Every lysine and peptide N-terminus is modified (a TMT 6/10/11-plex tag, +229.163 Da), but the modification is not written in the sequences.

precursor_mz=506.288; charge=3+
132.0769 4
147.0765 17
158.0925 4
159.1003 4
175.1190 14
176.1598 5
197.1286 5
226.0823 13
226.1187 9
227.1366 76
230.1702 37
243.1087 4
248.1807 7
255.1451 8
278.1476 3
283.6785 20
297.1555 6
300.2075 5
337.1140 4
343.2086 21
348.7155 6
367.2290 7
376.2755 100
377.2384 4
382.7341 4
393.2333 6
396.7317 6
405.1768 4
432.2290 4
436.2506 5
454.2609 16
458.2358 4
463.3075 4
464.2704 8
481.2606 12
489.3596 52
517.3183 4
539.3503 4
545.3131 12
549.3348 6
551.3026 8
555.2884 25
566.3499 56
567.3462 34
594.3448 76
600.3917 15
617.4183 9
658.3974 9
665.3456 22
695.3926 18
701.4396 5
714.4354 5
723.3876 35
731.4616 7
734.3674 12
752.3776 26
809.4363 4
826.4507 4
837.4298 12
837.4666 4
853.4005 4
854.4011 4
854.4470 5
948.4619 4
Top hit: HSLPQAVPDAPR, probability 0.99
Modified residues: only the fixed ones
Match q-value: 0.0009
Source protein: RE22690p (SNF4Agamma, Q8SXT8)
Position in protein: 89-100
Protein's organism: Drosophila melanogaster
Precursor neutral mass: 1515.842 Da
Order not fixed by the main ion series: P4-Q5, A6-V7, A10-P11
Ion assignments:
132.0769 4 ?
147.0765 17 ?
158.0925 4 y1-NH3
159.1003 4 ?
175.1190 14 y1
176.1598 5 ?
197.1286 5 ?
226.0823 13 ?
226.1187 9 ?
227.1366 76 ?
230.1702 37 tag ion
243.1087 4 ?
248.1807 7 ?
255.1451 8 y2-NH3
278.1476 3 y5^2
283.6785 20 ?
297.1555 6 ?
300.2075 5 ?
337.1140 4 ?
343.2086 21 y3
348.7155 6 ?
367.2290 7 b1
376.2755 100 ?
377.2384 4 ?
382.7341 4 ?
393.2333 6 ?
396.7317 6 b5^2
405.1768 4 ?
432.2290 4 ?
436.2506 5 b2-H2O
454.2609 16 b2
458.2358 4 y4
463.3075 4 ?
464.2704 8 ?
481.2606 12 ?
489.3596 52 ?
517.3183 4 ?
539.3503 4 a3
545.3131 12 ?
549.3348 6 b3-H2O
551.3026 8 ?
555.2884 25 y5
566.3499 56 ?
567.3462 34 b3
594.3448 76 ?
600.3917 15 ?
617.4183 9 ?
658.3974 9 ?
665.3456 22 ?
695.3926 18 ?
701.4396 5 ?
714.4354 5 ?
723.3876 35 ?
731.4616 7 ?
734.3674 12 ?
752.3776 26 ?
809.4363 4 ?
826.4507 4 ?
837.4298 12 ?
837.4666 4 ?
853.4005 4 ?
854.4011 4 ?
854.4470 5 ?
948.4619 4 ?

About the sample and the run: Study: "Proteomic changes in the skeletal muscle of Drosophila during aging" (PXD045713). The sample material stems from Drosophila melanogaster. Sample conditions: run type: fraction series; strain: w1118; material: thorax (skeletal muscle), male; mixed conditions: age 1 week and 8 weeks; fraction: 13. Enzymatic digestion was performed using trypsin. Mass spectrometer: Orbitrap Fusion. Fragmentation method: HCD.